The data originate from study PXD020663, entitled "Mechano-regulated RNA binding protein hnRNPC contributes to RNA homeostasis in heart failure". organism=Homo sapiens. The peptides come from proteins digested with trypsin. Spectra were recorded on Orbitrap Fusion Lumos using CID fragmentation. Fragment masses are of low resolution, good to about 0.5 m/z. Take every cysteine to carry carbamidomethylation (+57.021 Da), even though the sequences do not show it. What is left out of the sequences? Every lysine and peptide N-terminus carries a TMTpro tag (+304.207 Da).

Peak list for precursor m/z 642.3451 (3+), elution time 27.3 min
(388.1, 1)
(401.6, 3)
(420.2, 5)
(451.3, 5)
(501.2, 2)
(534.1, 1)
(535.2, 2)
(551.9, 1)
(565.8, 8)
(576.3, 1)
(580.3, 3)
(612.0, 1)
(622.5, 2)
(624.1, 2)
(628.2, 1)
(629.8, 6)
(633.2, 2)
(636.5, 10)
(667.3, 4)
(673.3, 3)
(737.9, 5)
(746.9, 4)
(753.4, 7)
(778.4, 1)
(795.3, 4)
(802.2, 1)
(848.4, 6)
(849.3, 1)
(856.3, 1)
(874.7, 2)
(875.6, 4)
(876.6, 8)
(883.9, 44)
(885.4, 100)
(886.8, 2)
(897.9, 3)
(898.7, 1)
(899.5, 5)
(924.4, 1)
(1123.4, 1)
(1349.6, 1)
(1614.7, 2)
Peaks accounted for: 401.6 b4++, 420.2 b1, 451.3 y1, 501.2 b6++, 565.8 b7++, 576.3 b2, 580.3 y2, 629.8 b8++, 636.5 p-H2O+++, 667.3 y3, 737.9 b10++, 753.4 y10++, 795.3 y4, 924.4 y5, 1349.6 y9
Best hit: DRPEAQEQSEK
Confidence: 99%
Mods: only the fixed ones
Elemental formula: C68[13C]14H135N19[15N]4O29
Calculated mass: 1924.0147 Da
Precursor mass error: -0.6 ppm
Intensity explained: 25%
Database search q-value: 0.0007
Source protein: Leiomodin-3 (LMOD3, Q0VAK6)
Location: 201-211
Taxon: Homo sapiens
Precursor neutral mass: 1924.013 Da